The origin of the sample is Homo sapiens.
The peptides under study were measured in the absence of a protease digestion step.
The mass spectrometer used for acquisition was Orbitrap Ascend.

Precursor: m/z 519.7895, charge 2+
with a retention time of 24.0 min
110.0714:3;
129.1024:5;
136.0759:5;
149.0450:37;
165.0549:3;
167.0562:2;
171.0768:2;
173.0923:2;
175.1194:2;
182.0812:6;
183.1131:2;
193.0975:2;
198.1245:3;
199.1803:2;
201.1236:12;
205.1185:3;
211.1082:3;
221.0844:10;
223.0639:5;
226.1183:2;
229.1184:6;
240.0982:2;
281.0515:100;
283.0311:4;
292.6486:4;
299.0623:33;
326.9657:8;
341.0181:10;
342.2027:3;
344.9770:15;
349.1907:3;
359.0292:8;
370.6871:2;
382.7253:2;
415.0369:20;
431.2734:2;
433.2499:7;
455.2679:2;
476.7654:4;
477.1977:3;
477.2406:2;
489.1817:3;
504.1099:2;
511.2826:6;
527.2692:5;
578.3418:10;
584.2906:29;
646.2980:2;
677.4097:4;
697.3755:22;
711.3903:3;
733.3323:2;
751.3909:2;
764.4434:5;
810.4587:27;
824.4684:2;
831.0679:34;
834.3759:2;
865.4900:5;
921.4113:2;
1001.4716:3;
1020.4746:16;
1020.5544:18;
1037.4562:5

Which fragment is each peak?
mz,ion
175.1194,y1 +R
527.2692,y4 +HQS
584.2906,y5 +G
292.6486,y5^2+
697.3755,y6 +I
349.1907,y6^2+
810.4587,y7 +I
455.2679,y8^2+ +V
229.1184,b2 +EV
342.2027,b3 +I
211.1082,b2-18
201.1236,a2
110.0714,imm(H)

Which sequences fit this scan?
EVIIGHQSR [almost certain, 99%]
Apparently also in the isolation window: SSTSVFKQR/2 at m/z 520.28, with y3 431.2734, y4 578.3418, y5 677.4097, y6 764.4434, y7 865.4900